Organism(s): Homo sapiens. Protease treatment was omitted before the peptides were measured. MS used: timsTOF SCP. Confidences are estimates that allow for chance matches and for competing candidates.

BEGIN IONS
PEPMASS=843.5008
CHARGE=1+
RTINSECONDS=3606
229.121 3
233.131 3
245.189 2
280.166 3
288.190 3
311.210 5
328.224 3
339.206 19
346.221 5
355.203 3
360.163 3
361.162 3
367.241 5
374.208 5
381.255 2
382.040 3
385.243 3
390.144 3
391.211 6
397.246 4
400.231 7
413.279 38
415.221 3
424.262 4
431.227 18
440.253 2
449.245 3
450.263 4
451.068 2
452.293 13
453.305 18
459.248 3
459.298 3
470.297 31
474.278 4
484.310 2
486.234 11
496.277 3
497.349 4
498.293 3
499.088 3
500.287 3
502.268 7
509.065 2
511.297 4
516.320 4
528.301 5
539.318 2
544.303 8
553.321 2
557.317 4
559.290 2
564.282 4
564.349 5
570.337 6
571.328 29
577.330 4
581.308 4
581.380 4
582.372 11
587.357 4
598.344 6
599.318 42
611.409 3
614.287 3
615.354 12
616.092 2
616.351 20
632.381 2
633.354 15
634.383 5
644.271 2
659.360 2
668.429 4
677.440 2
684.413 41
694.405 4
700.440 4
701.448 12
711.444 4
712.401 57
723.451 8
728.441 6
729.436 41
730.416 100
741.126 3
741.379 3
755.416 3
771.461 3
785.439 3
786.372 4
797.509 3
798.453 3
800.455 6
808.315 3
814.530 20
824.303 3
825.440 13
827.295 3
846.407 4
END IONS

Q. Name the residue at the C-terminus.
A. Leucine or isoleucine (L/I)

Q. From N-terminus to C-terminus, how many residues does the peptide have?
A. Residues: 8.

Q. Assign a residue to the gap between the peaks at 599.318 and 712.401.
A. The peaks are 113.083 apart, matching leucine or isoleucine (L/I) with residue mass 113.084.

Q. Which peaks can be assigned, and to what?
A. 245.189 = y2, 413.279 = y4, 470.297 = y5, 633.354 = y6, 730.416 = y7, 374.208 = b3, 431.227 = b4, 599.318 = b6, 712.401 = b7, 581.308 = b6-H2O, 694.405 = b7-H2O, 346.221 = a3, 571.328 = a6, 684.413 = a7, 339.206 = internal GPAL, 486.234 = internal PYGPA

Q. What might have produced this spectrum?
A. LPYGPALI - 95%

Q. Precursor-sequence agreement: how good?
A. A theoretical m/z of 843.4975 puts the error at +4.0 ppm.

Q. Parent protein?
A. Ribosome quality control complex subunit NEMF (NEMF, O60524), residues 191 to 198.

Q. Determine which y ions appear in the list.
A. y2, y4, y5, y6 and y7.

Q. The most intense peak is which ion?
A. The ion observed at m/z 730.416 is y7. It represents the last 7 residues (PYGPALI), charge 1+.